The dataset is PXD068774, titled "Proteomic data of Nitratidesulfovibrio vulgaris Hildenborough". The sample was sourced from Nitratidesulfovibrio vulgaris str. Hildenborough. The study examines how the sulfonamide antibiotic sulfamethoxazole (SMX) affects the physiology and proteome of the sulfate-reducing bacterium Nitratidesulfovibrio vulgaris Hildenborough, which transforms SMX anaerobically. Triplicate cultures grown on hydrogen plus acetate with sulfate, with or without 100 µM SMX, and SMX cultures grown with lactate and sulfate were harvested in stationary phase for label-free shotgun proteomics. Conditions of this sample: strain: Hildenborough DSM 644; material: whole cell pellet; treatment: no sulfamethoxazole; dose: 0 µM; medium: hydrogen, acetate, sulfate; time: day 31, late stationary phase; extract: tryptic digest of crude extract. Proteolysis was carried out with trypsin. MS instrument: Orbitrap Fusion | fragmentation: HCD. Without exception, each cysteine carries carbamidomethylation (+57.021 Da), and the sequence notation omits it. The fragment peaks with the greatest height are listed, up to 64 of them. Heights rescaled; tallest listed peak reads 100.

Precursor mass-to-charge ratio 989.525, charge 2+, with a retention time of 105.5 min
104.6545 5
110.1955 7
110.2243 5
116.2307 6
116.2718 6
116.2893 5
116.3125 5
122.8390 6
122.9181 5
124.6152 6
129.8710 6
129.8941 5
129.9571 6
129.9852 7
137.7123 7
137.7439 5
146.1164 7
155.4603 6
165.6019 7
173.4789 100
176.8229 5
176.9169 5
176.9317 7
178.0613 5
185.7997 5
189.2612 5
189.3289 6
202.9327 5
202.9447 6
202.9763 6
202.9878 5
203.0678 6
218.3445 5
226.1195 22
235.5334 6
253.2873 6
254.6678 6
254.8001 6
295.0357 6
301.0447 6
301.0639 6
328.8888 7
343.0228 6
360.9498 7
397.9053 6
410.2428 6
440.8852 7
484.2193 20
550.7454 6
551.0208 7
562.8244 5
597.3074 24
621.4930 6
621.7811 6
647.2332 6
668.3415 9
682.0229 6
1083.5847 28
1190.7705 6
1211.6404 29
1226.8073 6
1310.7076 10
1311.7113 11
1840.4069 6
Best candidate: [-17.0265]-QFPQLAVGAPVEIDGGQLR
Est. probability: 0.90
Mods: cyclisation to pyroglutamate on the N-terminus
Calculated mass: 1977.0320 Da
Cleavages seen: 5 of 18
Protein match: Protein translocase subunit SecD (secD, Q72B20)
Observed mass: 1977.035 Da
Order taken from the database: Q1-Q4, G8-A9, P10-R19
Fragment ions: 226.1195 internal-GAP | 410.2428 internal-PQLA | 484.2193 b4 | 597.3074 b5 | 668.3415 b6 | 1083.5847 y10 | 1211.6404 y12 | 1310.7076 y13 | 1311.7113 y13 13C